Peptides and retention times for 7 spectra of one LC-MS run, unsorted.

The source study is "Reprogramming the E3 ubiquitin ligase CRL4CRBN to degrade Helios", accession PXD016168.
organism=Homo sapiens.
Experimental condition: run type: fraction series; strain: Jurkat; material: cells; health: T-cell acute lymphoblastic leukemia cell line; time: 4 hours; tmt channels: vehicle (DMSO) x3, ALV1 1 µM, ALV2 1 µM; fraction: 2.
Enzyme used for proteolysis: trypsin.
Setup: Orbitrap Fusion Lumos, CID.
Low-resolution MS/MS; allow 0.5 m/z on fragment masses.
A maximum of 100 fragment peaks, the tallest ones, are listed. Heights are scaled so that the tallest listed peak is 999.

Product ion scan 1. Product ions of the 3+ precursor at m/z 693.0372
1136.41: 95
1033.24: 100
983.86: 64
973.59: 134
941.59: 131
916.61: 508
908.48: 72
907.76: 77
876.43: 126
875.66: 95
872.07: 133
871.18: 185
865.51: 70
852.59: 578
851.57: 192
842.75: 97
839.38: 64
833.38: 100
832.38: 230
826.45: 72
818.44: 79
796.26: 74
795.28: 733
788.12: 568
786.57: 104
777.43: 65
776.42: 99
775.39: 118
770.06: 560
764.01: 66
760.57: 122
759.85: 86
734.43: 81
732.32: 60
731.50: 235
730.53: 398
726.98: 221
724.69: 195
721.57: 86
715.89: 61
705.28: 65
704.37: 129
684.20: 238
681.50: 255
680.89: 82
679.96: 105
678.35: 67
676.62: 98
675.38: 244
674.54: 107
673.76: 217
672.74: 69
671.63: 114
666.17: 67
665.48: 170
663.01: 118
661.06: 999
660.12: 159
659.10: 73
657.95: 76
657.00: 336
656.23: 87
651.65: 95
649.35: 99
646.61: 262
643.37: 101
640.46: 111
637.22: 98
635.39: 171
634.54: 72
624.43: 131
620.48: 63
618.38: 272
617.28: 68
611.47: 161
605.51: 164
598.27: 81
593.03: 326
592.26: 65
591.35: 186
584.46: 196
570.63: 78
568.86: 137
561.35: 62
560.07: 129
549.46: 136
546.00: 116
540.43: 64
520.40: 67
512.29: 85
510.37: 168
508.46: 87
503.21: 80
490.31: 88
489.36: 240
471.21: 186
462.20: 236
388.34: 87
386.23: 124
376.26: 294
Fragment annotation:
m/z 376.26: y1
m/z 489.36: y2
m/z 490.31: y2 M+1
m/z 503.21: b4
m/z 540.43: y7-H2O^2
m/z 549.46: y7^2
m/z 568.86: b9^2 or y12^3
m/z 593.03: y8^2
m/z 617.28: b10^2
m/z 618.38: y3
m/z 657.00: y9^2
m/z 673.76: b11^2
m/z 730.53: b12^2 or y10^2
m/z 731.50: y4
m/z 732.32: y4 M+1
m/z 788.12: y11^2
m/z 795.28: b13^2
m/z 851.57: b14^2
m/z 852.59: y12^2
m/z 916.61: y13^2
m/z 941.59: y6
m/z 973.59: y14^2
m/z 1136.41: b9
Call: MNQEDFQSRPILELK[TMT6plex]
Assignment confidence: 99%
Retention time: 94.7 min

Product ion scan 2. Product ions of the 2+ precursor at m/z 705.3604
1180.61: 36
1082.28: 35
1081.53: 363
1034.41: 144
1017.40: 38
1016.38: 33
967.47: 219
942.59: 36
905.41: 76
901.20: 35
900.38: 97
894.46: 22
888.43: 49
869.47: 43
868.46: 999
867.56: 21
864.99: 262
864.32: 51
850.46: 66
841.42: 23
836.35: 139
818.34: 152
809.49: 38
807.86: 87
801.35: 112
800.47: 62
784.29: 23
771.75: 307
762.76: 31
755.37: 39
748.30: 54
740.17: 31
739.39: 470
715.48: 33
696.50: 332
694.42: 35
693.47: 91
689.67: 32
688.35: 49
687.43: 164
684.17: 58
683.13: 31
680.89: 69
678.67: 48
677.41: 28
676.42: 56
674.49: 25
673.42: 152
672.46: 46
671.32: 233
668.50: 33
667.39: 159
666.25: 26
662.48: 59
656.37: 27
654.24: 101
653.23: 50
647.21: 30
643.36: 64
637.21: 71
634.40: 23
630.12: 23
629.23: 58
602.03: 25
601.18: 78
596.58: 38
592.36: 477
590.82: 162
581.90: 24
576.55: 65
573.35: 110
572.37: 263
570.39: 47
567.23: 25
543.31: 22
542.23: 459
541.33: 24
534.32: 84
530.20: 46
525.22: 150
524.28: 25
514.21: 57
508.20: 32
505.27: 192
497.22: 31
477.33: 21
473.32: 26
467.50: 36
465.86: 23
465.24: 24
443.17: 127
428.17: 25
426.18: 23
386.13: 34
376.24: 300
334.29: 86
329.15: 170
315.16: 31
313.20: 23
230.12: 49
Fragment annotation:
m/z 230.12: b2
m/z 329.15: b3
m/z 376.24: y1
m/z 426.18: b4-NH3
m/z 443.17: b4
m/z 505.27: y2
m/z 514.21: a5
m/z 524.28: b5-H2O
m/z 525.22: b5-NH3
m/z 542.23: b5
m/z 543.31: b5 M+1
m/z 590.82: y8^2
m/z 592.36: y3
m/z 653.23: b6-H2O
m/z 654.24: b6-NH3
m/z 671.32: b6
m/z 672.46: b6 M+1
m/z 696.50: precursor-H2O^2
m/z 739.39: y4
m/z 801.35: b7-NH3
m/z 818.34: b7
m/z 850.46: y5-H2O
m/z 868.46: y5
m/z 869.47: y5 M+1
m/z 888.43: b8-NH3
m/z 905.41: b8
m/z 967.47: y6
m/z 1016.38: b9-H2O
m/z 1017.40: b9-NH3
m/z 1034.41: b9
m/z 1081.53: y7
m/z 1180.61: y8
Call: NDVNVEFSEK[TMT6plex]
Assignment confidence: 99%
Retention time: 40.1 min

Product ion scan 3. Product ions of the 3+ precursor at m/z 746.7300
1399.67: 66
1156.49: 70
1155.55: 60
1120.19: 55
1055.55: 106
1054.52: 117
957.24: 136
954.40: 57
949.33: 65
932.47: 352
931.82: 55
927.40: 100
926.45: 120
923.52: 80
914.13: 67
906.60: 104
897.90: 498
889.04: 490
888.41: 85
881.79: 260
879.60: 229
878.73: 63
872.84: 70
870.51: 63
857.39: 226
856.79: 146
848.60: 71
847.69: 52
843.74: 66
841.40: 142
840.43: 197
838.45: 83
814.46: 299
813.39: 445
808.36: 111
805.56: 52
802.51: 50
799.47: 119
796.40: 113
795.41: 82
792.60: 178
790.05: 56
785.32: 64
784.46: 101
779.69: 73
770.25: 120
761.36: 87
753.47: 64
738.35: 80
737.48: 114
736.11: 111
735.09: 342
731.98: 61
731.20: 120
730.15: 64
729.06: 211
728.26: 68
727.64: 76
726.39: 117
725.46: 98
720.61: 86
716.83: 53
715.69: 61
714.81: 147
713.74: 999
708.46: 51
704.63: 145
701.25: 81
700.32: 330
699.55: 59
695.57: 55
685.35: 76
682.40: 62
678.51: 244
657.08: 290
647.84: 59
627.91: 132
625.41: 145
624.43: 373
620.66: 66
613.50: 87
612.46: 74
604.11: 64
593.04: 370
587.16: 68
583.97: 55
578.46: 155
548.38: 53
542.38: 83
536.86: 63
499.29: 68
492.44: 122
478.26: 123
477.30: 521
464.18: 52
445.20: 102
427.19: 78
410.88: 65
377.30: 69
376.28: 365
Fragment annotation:
m/z 376.28: y1
m/z 427.19: b4-H2O
m/z 445.20: b4
m/z 477.30: y2
m/z 478.26: y2 M+1
m/z 542.38: y8^2 or b5
m/z 578.46: b11^2
m/z 593.04: y9^2
m/z 624.43: y3
m/z 625.41: y3 M+1
m/z 657.08: y10^2
m/z 682.40: b7-H2O
m/z 700.32: b7
m/z 701.25: b7 M+1
m/z 713.74: y11^2
m/z 753.47: y4
m/z 770.25: y12^2
m/z 795.41: b8-H2O
m/z 796.40: y13-H2O^2 or b8-NH3
m/z 805.56: y13^2
m/z 808.36: b16^2
m/z 813.39: b8
m/z 814.46: b8 M+1
m/z 840.43: y5
m/z 897.90: y15^2
m/z 926.45: b9
m/z 1054.52: b10
m/z 1155.55: b11
Call: ESDLPSAILQTSGVSEFTK[TMT6plex]
Assignment confidence: 99%
Retention time: 164.5 min

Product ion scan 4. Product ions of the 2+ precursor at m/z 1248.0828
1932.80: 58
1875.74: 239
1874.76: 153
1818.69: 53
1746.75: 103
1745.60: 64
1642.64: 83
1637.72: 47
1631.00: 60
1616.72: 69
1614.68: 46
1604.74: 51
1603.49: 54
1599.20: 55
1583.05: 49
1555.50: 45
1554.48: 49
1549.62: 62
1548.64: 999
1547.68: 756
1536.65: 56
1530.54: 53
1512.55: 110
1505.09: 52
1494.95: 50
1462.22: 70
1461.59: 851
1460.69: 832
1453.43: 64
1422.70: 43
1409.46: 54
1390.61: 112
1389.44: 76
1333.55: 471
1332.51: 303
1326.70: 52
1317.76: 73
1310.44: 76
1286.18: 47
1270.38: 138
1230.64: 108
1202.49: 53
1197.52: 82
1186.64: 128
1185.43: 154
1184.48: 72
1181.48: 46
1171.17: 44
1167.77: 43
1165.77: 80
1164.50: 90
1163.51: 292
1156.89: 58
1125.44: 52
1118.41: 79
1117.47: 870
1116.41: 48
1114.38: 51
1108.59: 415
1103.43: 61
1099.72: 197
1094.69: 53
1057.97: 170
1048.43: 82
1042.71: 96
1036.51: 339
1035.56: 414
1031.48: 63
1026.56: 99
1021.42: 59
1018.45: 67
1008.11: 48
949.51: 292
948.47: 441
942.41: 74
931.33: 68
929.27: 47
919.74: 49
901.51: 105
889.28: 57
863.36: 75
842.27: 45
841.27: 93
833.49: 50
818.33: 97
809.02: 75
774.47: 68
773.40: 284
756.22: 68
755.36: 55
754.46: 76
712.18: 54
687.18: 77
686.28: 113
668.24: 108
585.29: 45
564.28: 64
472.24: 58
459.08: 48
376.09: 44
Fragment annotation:
m/z 833.49: y8-H2O
m/z 841.27: b5
m/z 842.27: b5 M+1
m/z 942.41: b6
m/z 948.47: y9
m/z 949.51: y9 M+1
m/z 1035.56: y10
m/z 1036.51: y10 M+1
m/z 1163.51: y12
m/z 1164.50: y12 M+1
m/z 1185.43: b8
m/z 1332.51: b9
m/z 1389.44: b10
m/z 1460.69: b11
m/z 1461.59: b11 M+1
m/z 1530.54: b12-NH3
m/z 1536.65: y15-NH3
m/z 1547.68: b12
m/z 1616.72: a13
m/z 1637.72: y16-NH3
m/z 1745.60: b14
m/z 1874.76: b15
Call: [TMT6plex]-NGYNYTDQFGASPTEGSLTPF
Assignment confidence: 99%
Retention time: 181.7 min

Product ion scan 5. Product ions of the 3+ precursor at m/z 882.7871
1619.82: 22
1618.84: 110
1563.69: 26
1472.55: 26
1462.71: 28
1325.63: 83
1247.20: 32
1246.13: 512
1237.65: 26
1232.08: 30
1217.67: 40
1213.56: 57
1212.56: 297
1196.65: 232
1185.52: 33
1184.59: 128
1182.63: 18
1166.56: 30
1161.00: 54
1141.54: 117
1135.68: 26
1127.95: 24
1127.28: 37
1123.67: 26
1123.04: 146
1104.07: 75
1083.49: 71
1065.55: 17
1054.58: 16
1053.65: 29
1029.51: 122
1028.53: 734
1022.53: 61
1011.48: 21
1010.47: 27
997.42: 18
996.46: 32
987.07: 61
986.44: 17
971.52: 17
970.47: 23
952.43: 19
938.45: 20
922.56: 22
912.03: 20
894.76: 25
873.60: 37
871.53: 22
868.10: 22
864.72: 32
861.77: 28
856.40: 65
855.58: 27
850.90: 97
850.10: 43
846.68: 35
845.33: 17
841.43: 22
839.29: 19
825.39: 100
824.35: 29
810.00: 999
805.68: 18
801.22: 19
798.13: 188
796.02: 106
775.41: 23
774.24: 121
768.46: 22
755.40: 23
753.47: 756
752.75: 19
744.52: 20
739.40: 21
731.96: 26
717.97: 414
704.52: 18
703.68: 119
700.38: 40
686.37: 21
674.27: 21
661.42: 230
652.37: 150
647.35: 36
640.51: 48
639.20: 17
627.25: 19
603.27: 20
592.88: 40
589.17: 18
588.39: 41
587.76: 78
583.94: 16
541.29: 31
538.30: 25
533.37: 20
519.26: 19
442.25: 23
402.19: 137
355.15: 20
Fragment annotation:
m/z 402.19: b2
m/z 603.27: y5
m/z 652.37: b10-H2O^2
m/z 661.42: b10^2
m/z 674.27: y6
m/z 717.97: b11^2
m/z 731.96: y13^2
m/z 753.47: b12^2
m/z 755.40: b5
m/z 810.00: b13^2
m/z 922.56: b15^2
m/z 970.47: b7
m/z 971.52: b7 M+1
m/z 987.07: b16^2
m/z 1022.53: b17^2
m/z 1028.53: y9
m/z 1029.51: y9 M+1
m/z 1083.49: b8
m/z 1104.07: b18^2
m/z 1123.04: y20^2
m/z 1141.54: y10
m/z 1161.00: b19^2
m/z 1166.56: b9-H2O
m/z 1184.59: b9
m/z 1185.52: b9 M+1
m/z 1196.65: b20^2
m/z 1212.56: y11
m/z 1213.56: y11 M+1
m/z 1246.13: b21^2
m/z 1325.63: y12
m/z 1462.71: y13
m/z 1563.69: y14
m/z 1618.84: b13
m/z 1619.82: b13 M+1
Call: [TMT6plex]-GDPQQQSITHIAIPQEAYNAVH
Assignment confidence: 99%
Retention time: 100.3 min

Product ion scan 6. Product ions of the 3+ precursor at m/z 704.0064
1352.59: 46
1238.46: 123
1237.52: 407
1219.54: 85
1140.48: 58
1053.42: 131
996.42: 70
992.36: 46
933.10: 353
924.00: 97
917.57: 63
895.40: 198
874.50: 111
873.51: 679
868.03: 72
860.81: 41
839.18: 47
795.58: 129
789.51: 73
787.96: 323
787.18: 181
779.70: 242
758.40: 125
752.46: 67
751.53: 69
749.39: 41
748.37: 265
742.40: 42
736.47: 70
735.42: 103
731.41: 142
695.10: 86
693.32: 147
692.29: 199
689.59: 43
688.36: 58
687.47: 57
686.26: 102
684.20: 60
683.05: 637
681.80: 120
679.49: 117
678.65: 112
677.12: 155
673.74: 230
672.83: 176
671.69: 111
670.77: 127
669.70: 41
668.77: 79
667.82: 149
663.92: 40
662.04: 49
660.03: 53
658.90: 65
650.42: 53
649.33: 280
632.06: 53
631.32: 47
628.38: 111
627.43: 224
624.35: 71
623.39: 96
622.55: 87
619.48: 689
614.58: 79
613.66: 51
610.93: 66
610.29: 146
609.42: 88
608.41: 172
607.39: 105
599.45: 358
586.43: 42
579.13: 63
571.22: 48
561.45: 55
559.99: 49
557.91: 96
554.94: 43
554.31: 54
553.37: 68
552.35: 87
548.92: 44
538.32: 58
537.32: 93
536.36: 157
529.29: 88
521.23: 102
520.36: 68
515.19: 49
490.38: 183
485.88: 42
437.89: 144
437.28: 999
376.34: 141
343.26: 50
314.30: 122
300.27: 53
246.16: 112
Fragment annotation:
m/z 246.16: y2
m/z 314.30: b3^2
m/z 437.28: b5^2
m/z 485.88: b6^2
m/z 490.38: b2
m/z 521.23: y4
m/z 529.29: b7^2
m/z 557.91: b8^2
m/z 599.45: a3
m/z 608.41: b9^2
m/z 619.48: y11^2
m/z 627.43: b3
m/z 628.38: b3 M+1
m/z 631.32: y5-H2O
m/z 649.33: y5
m/z 650.42: y5 M+1
m/z 667.82: y12-H2O^2
m/z 672.83: b10-H2O^2
m/z 677.12: y12^2
m/z 681.80: b10^2
m/z 731.41: b11^2 or y6-NH3
m/z 742.40: y13^2
m/z 748.37: y6
m/z 749.39: y6 M+1
m/z 758.40: b4
m/z 795.58: b12^2
m/z 873.51: b5
m/z 874.50: b5 M+1
m/z 895.40: y7
m/z 924.00: b14-H2O^2
m/z 933.10: b14^2
m/z 996.42: y8
m/z 1053.42: y9
m/z 1140.48: y10
m/z 1237.52: y11
m/z 1238.46: y11 M+1
m/z 1352.59: y12
Call: [TMT6plex]-LFHMDPSGTFVQC[Carbamidomethyl]DAR
Assignment confidence: 99%
Retention time: 106.3 min

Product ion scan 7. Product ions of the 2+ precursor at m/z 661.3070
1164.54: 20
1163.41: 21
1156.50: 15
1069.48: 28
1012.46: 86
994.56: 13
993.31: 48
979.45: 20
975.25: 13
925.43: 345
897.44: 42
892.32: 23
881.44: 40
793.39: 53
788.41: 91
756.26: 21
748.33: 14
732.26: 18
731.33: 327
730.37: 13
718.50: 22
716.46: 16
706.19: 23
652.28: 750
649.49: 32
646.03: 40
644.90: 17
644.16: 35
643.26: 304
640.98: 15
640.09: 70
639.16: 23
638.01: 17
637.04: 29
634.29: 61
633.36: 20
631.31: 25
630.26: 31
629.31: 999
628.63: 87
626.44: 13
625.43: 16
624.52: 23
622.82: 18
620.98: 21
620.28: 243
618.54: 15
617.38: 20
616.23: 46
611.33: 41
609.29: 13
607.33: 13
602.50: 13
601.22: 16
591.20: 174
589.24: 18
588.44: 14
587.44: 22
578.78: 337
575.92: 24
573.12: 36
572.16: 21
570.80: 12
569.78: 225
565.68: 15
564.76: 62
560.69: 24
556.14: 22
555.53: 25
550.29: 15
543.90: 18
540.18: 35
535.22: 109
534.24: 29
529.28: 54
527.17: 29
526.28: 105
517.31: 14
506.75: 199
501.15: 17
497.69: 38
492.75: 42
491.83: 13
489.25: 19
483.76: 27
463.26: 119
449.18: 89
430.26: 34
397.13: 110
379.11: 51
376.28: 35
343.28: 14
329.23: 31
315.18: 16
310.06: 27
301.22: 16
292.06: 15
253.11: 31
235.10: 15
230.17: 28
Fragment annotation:
m/z 253.11: y2
m/z 310.06: y3
m/z 329.23: b1
m/z 379.11: y4-H2O
m/z 397.13: y4
m/z 430.26: b2
m/z 463.26: b6^2
m/z 506.75: b7^2
m/z 526.28: b8-H2O^2
m/z 534.24: y5
m/z 535.22: b8^2
m/z 569.78: b9-H2O^2
m/z 573.12: y6-H2O
m/z 578.78: b9^2
m/z 591.20: y6
m/z 616.23: b3
m/z 617.38: b3 M+1
m/z 652.28: precursor-H2O^2
m/z 706.19: y7
m/z 731.33: b4
m/z 732.26: b4 M+1
m/z 788.41: b5
m/z 892.32: y8
m/z 897.44: a6
m/z 925.43: b6
m/z 993.31: y9
m/z 1012.46: b7
m/z 1069.48: b8
Call: [TMT6plex]-VTWDGHSGSM[Oxidation]
Assignment confidence: 99%
Retention time: 26.3 min